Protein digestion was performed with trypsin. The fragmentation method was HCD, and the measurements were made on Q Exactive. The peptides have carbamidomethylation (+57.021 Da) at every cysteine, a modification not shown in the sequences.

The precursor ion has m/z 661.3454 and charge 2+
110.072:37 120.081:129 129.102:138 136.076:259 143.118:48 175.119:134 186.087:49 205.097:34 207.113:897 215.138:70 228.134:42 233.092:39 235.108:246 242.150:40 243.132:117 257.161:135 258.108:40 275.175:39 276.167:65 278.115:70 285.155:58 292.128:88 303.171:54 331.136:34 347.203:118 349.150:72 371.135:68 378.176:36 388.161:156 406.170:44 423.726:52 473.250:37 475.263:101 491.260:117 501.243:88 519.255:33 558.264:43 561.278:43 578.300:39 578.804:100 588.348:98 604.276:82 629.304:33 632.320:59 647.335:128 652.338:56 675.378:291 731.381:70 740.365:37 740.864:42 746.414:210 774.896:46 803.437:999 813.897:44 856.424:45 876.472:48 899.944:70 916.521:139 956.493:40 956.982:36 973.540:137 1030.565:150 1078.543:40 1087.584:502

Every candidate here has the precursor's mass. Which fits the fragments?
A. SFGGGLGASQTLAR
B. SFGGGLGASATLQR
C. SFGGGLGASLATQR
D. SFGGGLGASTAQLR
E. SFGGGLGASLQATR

Chosen: E (SFGGGLGASLQATR). b and y ions matched to peaks: 14 for A, 14 for B, 15 for C, 14 for D and 17 for E.

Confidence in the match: almost certain, 99%
Labelled peaks: y1+ = 175.12; y2+ = 276.17; y3+ = 347.20; y4+ = 475.26; y5+ = 588.35; y6+ = 675.38; y7+ = 746.41; y8+ = 803.44; y9+ = 916.52; y10+ = 973.54; y11+ = 1030.57; y12+ = 1087.58; b2+ = 235.11; b3+ = 292.13; b4+ = 349.15; b5+ = 406.17; b6+ = 519.26; b4-H2O+ = 331.14; b5-H2O+ = 388.16; b6-H2O+ = 501.24; b7-H2O+ = 558.26; b8-H2O+ = 629.30; a2+ = 207.11; a5+ = 378.18; a6+ = 491.26; precursor-H2O++ = 652.34; internal-FG = 205.10; internal-GGL = 228.13; internal-LQ = 242.15; internal-GGGL = 285.16; imm F = 120.08